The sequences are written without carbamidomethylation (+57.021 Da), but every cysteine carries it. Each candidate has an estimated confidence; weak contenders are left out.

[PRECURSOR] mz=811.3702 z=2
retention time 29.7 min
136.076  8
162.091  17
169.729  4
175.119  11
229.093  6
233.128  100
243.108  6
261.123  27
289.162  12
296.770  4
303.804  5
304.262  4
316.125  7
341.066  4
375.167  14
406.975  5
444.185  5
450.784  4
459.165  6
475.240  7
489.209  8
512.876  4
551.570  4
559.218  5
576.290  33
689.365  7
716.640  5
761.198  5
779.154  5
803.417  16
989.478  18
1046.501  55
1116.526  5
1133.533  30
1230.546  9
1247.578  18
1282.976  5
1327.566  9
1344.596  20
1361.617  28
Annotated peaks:
y1 +R	175.119
y2 +N	289.162
y3 +W	475.240
y4 +T	576.290
y6 +NI	803.417
y8 +GE	989.478
y9 +G	1046.501
y10 +S	1133.533
y11 +N	1247.578
y12 +N	1361.617
b2 +[+26.0157]-AY	261.123
b3 +N	375.167
b4 +N	489.209
y11-17	1230.546
y12-17	1344.596
b5-17	559.218
a2	233.128
int(NN)	229.093
int(NNS)	316.125
imm(Y)	136.076
Match: [+26.0157]-AYNNSGGENITWNR - 0.85; something else - 0.15
Modified residues: an acetaldehyde adduct on the N-terminus | Precursor mass error: -1.4 ppm | Matched intensity: 79% | Backbone bonds with an ion: 10 of 13 | Organism: Flavobacterium johnsoniae | Order taken from the database: A1-Y2, G7-E8, N9-I10

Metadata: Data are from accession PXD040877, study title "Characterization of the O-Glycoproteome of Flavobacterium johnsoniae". The sample material stems from Flavobacterium johnsoniae UW101. Proteolysis was carried out with trypsin. Spectra from Orbitrap Fusion Lumos.